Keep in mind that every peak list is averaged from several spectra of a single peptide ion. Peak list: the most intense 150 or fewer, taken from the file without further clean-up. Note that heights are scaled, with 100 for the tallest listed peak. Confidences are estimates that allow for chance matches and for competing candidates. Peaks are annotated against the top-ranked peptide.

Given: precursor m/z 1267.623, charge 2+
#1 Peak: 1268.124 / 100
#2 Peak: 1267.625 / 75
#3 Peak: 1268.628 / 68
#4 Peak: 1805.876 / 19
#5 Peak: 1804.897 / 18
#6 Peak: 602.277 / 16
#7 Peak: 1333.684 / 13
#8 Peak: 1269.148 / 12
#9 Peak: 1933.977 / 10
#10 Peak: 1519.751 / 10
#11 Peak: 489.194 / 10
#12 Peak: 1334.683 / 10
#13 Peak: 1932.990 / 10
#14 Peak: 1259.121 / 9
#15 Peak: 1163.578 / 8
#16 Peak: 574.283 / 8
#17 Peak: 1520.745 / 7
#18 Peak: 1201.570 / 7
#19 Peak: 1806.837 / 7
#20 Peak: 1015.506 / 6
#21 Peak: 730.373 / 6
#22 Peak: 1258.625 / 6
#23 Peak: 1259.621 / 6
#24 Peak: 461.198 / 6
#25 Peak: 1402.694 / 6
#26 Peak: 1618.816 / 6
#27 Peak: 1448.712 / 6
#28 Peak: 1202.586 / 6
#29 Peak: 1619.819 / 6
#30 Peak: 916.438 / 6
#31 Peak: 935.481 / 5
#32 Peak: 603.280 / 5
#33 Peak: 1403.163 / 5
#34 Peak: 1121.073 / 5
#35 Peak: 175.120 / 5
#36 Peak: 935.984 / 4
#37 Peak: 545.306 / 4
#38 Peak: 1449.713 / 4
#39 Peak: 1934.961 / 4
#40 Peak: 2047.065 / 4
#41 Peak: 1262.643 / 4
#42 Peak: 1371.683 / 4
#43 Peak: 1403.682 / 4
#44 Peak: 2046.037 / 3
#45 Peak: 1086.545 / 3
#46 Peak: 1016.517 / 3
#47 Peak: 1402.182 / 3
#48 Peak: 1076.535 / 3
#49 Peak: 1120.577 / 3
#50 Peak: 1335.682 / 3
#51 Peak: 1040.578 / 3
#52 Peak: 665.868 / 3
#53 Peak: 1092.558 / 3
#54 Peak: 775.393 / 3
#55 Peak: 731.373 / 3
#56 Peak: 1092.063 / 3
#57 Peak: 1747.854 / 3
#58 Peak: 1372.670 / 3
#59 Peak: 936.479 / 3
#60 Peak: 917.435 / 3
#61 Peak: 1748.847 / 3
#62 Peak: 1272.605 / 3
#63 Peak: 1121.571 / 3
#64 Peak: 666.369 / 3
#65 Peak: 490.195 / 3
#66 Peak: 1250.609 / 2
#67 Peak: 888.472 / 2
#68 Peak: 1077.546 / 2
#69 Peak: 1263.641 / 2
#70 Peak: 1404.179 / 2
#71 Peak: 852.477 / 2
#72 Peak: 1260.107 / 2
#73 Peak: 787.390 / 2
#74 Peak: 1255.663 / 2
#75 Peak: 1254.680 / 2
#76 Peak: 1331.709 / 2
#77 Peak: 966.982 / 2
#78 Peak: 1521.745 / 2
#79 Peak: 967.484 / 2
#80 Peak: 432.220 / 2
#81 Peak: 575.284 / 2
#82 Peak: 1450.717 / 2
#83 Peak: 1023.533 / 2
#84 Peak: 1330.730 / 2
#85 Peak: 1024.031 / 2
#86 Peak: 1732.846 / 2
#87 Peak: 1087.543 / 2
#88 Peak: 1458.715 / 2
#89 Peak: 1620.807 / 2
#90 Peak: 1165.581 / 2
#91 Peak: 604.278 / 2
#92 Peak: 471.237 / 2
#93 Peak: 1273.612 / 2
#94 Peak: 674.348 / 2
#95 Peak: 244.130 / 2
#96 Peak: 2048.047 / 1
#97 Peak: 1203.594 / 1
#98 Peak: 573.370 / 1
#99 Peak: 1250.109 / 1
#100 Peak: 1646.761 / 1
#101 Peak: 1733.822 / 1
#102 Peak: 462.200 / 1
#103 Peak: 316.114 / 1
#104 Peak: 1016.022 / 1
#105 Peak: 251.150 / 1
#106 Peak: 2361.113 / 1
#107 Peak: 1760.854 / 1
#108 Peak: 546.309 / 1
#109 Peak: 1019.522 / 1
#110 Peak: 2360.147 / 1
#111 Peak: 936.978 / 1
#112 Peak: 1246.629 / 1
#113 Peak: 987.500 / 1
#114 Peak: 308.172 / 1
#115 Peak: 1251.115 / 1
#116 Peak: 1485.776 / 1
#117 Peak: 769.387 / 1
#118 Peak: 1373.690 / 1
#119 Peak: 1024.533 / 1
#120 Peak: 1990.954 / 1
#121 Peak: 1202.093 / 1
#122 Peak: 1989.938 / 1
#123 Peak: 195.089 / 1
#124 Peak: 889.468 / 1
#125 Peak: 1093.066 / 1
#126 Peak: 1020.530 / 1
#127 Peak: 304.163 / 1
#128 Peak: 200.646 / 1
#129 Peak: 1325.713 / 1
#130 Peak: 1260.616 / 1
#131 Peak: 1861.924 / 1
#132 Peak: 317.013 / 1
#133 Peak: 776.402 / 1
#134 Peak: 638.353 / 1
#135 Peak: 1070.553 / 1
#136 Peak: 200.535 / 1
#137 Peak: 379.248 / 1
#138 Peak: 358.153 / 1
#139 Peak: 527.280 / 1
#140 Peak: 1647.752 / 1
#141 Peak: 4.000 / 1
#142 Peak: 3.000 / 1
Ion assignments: y1 (175.120); y2 (304.163); y3 (432.220); y4 (545.306); y5 (674.348); y6 (775.393); y7 (888.472); y8 (1019.522); y9 (1076.535); y10 (1163.578); y11 (1262.643); y12 (1333.684); y13 (1448.712); y14 (1519.751); y15 (1618.816); y16 (1747.854); y17 (1804.897); y18 (1932.990); y18++ (966.982); y19 (2046.037); y19++ (1023.533); y20++ (1092.063); y21++ (1120.577); y22++ (1202.093); b4 (489.194); b5 (602.277); b6 (730.373); b7 (787.390); b8 (916.438); b9 (1015.506); b10 (1086.545); b11 (1201.570); b12 (1272.605); b13 (1371.683); b14 (1458.715); b16 (1646.761); b19 (1989.938); b22 (2360.147); b7-H2O (769.387); a4 (461.198); a5 (574.283); a9 (987.500); p-H2O++ (1258.625); p++ (1267.625); int. GH (195.089); int. VSG (244.130); int. HL (251.150); int. GHL (308.172); int. YGH (358.153); int. HLK (379.248); int. YGHL (471.237); a4 13C (462.200); b4 13C (490.195); y4 13C (546.309); a5 13C (575.284); b5 13C (603.280); b5 13C2 (604.278); b6 13C (731.373); y6 13C (776.402); y7 13C (889.468); b8 13C (917.435); y18++ 13C (967.484); b9 13C (1016.517); y8 13C (1020.530); y19++ 13C (1024.031); y19++ 13C2 (1024.533); y9 13C (1077.546); b10 13C (1087.543); y20++ 13C (1092.558); y20++ 13C2 (1093.066); y21++ 13C (1121.073); y21++ 13C2 (1121.571); b11 13C (1202.586); b11 13C2 (1203.594); p-H2O++ 13C (1259.121); p-H2O++ 13C2 (1259.621); p-H2O++ 13C3 (1260.107); y11 13C (1263.641); p++ 13C (1268.124); p++ 13C2 (1268.628); p++ 13C3 (1269.148); b12 13C (1273.612); y12 13C (1334.683); y12 13C2 (1335.682); b13 13C (1372.670); b13 13C2 (1373.690); y13 13C (1449.713); y13 13C2 (1450.717); y14 13C (1520.745); y14 13C2 (1521.745); y15 13C (1619.819); y15 13C2 (1620.807); b16 13C (1647.752); y16 13C (1748.847); y17 13C (1805.876); y18 13C (1933.977); y18 13C2 (1934.961); b19 13C (1990.954); y19 13C (2047.065); y19 13C2 (2048.047); b22 13C (2361.113)
Peptide matches:
#1 MYGHLKGEVADAVSGMLTELQER: 0.99
PTMs: none
Elemental formula: C108H176N30O36S2
Theoretical neutral mass: 2533.2305 Da
Share of listed intensity explained: 88%
Protein match: Tryptophan--tRNA ligase (trpS, P00954)
Protein's organism: Escherichia coli

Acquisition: Sampled organism(s): Escherichia coli. These are HCD spectra.